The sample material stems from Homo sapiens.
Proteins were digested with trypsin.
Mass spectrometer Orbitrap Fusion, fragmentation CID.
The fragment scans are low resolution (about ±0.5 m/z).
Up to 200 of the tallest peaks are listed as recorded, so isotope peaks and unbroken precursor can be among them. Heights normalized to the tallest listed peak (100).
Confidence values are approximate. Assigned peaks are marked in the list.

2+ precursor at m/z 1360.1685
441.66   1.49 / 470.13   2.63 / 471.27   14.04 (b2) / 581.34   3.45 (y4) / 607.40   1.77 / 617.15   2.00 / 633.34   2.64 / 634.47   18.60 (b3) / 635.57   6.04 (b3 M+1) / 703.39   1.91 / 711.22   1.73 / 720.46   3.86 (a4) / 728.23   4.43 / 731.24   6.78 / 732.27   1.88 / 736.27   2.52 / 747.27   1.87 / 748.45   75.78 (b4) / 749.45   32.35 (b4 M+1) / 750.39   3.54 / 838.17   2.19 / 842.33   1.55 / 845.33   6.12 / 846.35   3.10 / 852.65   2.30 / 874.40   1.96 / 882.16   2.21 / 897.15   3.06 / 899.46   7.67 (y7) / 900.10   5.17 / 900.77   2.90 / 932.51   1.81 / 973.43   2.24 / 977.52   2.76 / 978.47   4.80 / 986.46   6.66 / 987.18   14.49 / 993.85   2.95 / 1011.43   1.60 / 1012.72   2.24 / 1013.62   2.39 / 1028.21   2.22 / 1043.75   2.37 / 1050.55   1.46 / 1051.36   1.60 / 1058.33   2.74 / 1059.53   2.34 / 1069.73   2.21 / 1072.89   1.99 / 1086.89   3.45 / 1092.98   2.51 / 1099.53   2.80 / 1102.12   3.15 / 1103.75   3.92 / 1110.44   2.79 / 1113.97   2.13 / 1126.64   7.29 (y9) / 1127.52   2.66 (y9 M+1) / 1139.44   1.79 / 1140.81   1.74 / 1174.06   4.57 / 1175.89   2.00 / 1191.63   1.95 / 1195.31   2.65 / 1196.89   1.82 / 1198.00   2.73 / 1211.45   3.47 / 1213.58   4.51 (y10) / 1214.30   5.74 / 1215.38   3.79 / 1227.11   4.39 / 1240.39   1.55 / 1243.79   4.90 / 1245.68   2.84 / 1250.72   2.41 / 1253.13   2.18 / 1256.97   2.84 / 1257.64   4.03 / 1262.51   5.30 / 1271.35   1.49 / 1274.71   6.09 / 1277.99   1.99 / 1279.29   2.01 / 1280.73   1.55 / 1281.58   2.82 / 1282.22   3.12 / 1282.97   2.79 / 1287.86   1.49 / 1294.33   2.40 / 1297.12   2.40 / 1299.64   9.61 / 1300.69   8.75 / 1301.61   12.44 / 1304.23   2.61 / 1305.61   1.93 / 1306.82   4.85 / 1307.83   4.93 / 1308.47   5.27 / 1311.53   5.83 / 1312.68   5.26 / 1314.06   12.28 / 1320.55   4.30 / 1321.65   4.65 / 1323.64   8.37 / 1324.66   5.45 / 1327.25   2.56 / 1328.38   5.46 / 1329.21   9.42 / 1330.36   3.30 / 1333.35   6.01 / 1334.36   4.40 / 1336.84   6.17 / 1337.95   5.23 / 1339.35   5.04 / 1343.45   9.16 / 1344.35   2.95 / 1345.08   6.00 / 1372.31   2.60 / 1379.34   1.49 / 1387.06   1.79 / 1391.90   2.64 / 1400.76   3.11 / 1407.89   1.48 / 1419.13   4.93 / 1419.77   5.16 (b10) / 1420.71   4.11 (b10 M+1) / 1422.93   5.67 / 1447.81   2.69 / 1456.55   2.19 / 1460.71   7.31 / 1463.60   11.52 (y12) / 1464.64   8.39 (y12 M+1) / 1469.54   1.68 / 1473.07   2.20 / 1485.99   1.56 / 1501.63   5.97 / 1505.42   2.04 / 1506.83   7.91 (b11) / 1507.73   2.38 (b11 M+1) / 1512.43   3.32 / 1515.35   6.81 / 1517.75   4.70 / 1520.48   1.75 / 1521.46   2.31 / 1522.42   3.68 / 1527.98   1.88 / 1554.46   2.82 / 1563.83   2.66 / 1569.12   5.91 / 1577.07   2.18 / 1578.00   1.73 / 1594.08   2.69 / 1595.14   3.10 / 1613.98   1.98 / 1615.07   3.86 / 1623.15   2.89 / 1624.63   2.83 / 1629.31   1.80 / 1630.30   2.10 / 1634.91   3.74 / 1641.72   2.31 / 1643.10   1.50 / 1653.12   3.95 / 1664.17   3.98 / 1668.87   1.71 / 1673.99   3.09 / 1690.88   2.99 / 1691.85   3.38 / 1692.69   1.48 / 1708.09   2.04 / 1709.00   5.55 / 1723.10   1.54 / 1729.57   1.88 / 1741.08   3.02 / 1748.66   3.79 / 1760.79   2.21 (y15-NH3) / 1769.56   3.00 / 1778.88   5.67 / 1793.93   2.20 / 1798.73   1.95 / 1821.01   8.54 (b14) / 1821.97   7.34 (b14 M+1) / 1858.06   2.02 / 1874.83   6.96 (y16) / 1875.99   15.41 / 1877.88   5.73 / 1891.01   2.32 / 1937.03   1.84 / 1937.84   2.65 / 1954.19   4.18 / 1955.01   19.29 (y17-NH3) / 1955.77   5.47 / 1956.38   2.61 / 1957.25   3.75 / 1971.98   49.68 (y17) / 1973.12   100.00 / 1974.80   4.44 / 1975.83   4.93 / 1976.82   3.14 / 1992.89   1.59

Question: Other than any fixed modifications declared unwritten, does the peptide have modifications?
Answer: Yes, it is modified: a TMT 6/10/11-plex tag on the N-terminus and acetylation on K9.

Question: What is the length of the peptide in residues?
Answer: Its length is 21 residues.

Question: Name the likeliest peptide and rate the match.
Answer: [+229.1629]-QIYNPPSGK[+42.0106]YSSNLGNFNYER
Posterior probability: 99%
Lower-ranked matches: none

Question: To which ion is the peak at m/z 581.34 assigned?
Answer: The ion y4 accounts for m/z 581.34: the last 4 residues (NYER), charge 1+.

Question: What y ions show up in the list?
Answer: y4, y7, y9, y10, y12, y16 and y17.

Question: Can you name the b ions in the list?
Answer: b2, b3, b4, b10, b11 and b14.